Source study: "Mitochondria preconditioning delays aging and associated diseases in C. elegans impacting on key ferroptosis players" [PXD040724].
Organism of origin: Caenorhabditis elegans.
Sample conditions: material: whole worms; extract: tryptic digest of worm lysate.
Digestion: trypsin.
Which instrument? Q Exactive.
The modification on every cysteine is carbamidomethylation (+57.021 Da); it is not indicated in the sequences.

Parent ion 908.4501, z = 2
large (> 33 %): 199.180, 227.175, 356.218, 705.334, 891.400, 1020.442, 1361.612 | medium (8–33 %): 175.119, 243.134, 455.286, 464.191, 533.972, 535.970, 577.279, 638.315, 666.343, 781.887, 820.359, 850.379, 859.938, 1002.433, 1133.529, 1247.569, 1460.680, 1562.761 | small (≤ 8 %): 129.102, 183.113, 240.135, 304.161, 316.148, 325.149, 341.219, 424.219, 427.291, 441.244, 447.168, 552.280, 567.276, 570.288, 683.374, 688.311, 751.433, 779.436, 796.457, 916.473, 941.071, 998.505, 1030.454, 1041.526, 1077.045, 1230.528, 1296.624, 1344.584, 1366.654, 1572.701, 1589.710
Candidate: LLEVNNIEADQICER (confidence 99%)
Explained intensity: 76%
Backbone bonds with an ion: 13 of 14
Protein's organism: Caenorhabditis elegans
Precursor neutral mass: 1814.886 Da
Order not fixed by the main ion series: none
What each peak is:
175.119: y1
304.161: y2
464.191: y3
577.279: y4
705.334: y5
820.359: y6
891.400: y7
1020.442: y8
1133.529: y9
1247.569: y10
1361.612: y11
1460.680: y12
1589.710: y13
227.175: b2
356.218: b3
455.286: b4
683.374: b6
796.457: b7
447.168: y3-NH3
688.311: y5-NH3
1002.433: y8-H2O
1344.584: y11-NH3
1572.701: y13-NH3
666.343: b6-NH3
779.436: b7-NH3
199.180: a2
427.291: a4
243.134: int(LE)
441.244: int(VNNI)